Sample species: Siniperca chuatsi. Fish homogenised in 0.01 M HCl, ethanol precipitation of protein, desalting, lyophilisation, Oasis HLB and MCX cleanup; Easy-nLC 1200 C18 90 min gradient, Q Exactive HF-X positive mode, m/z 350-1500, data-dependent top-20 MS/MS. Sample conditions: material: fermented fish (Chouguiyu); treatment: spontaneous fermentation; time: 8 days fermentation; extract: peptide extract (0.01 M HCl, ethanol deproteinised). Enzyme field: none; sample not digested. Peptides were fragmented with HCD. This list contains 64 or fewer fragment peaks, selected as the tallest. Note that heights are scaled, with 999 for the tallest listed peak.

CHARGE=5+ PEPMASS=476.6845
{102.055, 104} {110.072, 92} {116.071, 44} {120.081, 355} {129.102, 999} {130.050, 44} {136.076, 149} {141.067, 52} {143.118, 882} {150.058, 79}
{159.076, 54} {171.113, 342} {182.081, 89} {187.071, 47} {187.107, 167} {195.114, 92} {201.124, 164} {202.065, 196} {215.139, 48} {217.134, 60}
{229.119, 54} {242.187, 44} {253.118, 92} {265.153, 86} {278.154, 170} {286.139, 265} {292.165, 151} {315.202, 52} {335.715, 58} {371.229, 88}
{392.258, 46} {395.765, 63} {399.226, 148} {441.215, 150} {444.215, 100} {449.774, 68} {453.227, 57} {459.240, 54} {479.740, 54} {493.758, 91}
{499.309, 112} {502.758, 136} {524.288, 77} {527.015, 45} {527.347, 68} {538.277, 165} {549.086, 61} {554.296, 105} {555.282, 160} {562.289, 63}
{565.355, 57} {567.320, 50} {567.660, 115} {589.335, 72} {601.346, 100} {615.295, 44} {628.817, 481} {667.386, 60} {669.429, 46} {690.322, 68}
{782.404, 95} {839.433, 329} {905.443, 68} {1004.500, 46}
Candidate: ADKEIEDLKIKVVDLAGVKKPA - high, 90%
Modifications: none | Formula: C107H187N27O33 | Matched intensity: 11% | Cleavages seen: 10 of 21 | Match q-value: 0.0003 | Measured neutral mass: 2378.386 Da | Stretches of unproven order: A1-D2, K3-E6, L8-K9, I10-V12, A16-K19, P21-A22
Fragment ions:
187.107 → y2
315.202 → y3
335.715 → y7^2+
392.258 → y8^2+
449.774 → y9^2+
499.309 → y10^2+
669.429 → y13^2+
527.015 → y15^3+
565.355 → y16^3+
187.071 → b2
159.076 → a2
102.055 → imm E
527.347 → y15^3+ isotope